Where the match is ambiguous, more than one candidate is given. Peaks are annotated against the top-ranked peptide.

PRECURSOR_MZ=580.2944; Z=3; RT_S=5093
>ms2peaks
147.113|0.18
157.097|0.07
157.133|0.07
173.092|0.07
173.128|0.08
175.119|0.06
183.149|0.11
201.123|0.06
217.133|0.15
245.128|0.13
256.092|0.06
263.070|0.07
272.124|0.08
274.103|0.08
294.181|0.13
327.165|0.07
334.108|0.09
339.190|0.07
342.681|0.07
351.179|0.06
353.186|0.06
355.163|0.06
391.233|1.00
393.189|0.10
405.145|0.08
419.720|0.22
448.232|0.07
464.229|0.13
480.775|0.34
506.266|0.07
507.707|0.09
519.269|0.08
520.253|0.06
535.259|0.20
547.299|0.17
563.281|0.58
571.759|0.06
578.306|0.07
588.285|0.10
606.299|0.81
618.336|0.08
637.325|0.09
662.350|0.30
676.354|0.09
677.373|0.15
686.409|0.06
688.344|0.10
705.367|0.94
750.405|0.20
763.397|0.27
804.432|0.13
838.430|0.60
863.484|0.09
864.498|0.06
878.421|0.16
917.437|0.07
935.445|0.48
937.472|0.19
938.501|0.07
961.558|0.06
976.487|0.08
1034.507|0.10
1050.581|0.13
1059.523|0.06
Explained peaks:
ion	m/z
y3	391.23
b8	705.37
b7	606.30
y5	563.28
y9	935.45
y6	662.35
y7	763.40
b6	535.26
y1	147.11
y8	878.42
int. PF-CO	217.13
a8	677.37
b5	464.23
int. PF	245.13
y2	294.18
b9	804.43
b4	393.19
b7-H2O	588.29
y10	1034.51
int. PAHAAA	519.27
int. TV-CO	173.13
int. VGD	272.12
int. GDT	274.10
b11	976.49
y9-H2O	917.44
y4	506.27
a2	157.10
int. PAHAA	448.23
a7	578.31
b8^2	353.19
int. AHAA	351.18
int. TV	201.12
int. GDT-H2O	256.09
b12-H2O	1059.52
Call: SPAHAAAVVGDTVGDPFK
P(correct): 0.99
Not ruled out: n/a
Mods: none | Elemental formula: C77H119N21O25 | Theoretical neutral mass: 1737.8686 Da | Error: -4.2 ppm | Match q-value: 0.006 | From protein: K(+)-insensitive pyrophosphate-energized proton pump (hppA, R9T563) | Observed mass: 1737.861 Da | Cleavage: one end was not made by the enzyme

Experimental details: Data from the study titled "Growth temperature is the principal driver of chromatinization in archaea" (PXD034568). Recorded for this sample: organism: Methanomassiliicoccus luminyensis; strain: DSM 25720; material: cells; extract: whole cell extract; time: 10 days growth. Proteins were proteolysed with trypsin. Peptides were fragmented with HCD and the spectra were recorded on Q Exactive.